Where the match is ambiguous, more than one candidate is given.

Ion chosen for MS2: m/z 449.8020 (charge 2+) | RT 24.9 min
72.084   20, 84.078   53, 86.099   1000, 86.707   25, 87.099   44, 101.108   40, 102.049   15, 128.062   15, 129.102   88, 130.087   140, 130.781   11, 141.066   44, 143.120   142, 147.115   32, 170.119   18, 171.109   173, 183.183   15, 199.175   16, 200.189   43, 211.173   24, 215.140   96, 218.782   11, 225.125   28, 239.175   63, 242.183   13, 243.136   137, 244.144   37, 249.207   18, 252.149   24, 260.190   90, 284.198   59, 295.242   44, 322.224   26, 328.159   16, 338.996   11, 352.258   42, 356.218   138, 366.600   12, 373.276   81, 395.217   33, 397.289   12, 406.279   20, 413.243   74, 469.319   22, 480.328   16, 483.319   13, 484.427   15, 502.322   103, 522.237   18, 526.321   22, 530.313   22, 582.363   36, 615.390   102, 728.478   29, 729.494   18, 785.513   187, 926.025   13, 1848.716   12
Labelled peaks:
imm. L/I: 86.099
y7: 785.513
b2: 171.109
a2: 143.120
y1-NH3: 130.087
int(ILE): 356.218
int(LE): 243.136
y4: 502.322
y5: 615.390
int(LE-CO): 215.140
y2: 260.190
y1-H2O: 129.102
y3: 373.276
int(GILE): 413.243
b3: 284.198
imm. K-NH3: 84.078
imm. K: 101.108
int(LE) iso1: 244.144
y1: 147.115
y6: 728.478
int(LE-H2O): 225.125
b5: 526.321
y6 iso1: 729.494
y2-H2O: 242.183
b4: 397.289
Peptide: IGILELIK, 99%
Calculated mass: 897.5899 Da; Share of listed intensity explained: 79%; Measured neutral mass: 897.589 Da; Order not shown by the fragments: none

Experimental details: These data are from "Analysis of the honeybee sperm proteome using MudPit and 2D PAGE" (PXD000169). This one is from Apis mellifera. Experimental condition: material: sperm; time: adult male, 2-3 weeks after emergence; method: MudPIT, strong cation exchange then C18, Agilent QTOF. Digestion enzyme: trypsin.